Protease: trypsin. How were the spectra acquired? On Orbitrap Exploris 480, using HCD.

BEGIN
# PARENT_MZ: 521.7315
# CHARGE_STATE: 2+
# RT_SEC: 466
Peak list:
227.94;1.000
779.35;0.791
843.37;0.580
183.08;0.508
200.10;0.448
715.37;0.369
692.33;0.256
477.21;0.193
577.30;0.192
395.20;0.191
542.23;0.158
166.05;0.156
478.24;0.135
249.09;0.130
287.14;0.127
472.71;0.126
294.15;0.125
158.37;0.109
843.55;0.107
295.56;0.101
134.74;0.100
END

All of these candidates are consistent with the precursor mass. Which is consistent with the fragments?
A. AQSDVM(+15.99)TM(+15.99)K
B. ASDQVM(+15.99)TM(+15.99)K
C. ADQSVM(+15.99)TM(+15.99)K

A, AQSDVM(+15.99)TM(+15.99)K. Looking at matched b and y ions, we get 6 for A, 3 for B and 3 for C.

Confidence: 99%
What each peak is:
mz,ion
183.08,b2-NH3
200.10,b2
287.14,b3
294.15,y2
395.20,y3
477.21,y8-H2O++
542.23,y4
577.30,y5-CH4SO
843.37,y7